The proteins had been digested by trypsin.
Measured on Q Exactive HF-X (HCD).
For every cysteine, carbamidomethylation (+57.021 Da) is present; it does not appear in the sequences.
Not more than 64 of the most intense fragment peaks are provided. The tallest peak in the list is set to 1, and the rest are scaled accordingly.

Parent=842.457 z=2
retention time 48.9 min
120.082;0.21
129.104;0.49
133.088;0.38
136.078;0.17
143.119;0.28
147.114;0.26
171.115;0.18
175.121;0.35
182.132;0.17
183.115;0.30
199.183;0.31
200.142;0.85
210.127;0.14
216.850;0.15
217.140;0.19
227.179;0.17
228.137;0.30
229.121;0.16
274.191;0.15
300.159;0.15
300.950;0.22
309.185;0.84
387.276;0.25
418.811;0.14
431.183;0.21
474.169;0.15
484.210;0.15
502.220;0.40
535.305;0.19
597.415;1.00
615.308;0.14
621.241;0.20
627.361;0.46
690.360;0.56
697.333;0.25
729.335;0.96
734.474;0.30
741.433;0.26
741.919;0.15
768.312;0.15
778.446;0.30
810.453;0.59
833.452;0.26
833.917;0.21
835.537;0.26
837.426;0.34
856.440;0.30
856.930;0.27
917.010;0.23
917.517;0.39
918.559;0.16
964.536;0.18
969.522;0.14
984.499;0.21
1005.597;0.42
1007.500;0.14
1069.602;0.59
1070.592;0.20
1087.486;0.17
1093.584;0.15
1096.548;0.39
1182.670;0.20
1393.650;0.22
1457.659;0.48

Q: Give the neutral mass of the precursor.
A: First m/z − 1.00728, then × 2: 1682.899 Da.

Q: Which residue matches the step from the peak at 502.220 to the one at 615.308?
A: The gap comes to 113.088. The residue that fits is leucine or isoleucine (L/I), residue mass 113.084.

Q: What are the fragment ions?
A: {"175.121": "y_1", "274.191": "y_2", "300.159": "int. LDA", "387.276": "y_3", "431.183": "b_4", "484.210": "b_5-H2O", "502.220": "b_5", "535.305": "y_9++", "597.415": "y_5", "615.308": "b_6", "627.361": "y_11++", "734.474": "y_6", "810.453": "p-CH4SO++", "833.452": "p-H2O++", "835.537": "y_7", "918.559": "y_8-CH4SO", "964.536": "y_8-H2O", "1005.597": "y_9-CH4SO", "1069.602": "y_9", "1087.486": "b_10", "1182.670": "y_10"}

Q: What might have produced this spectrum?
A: SDLDALSM[+15.9949]THPILVR
Confidence: 90%
Next best: -
Another precursor seems to contribute: QVPSCEFFPM[+15.9949]EAVK (2+, m/z 842.90): y_1 147.114, b_2 228.137, y_6 690.360, y_7 837.426, y_8 984.499, y_12 1457.659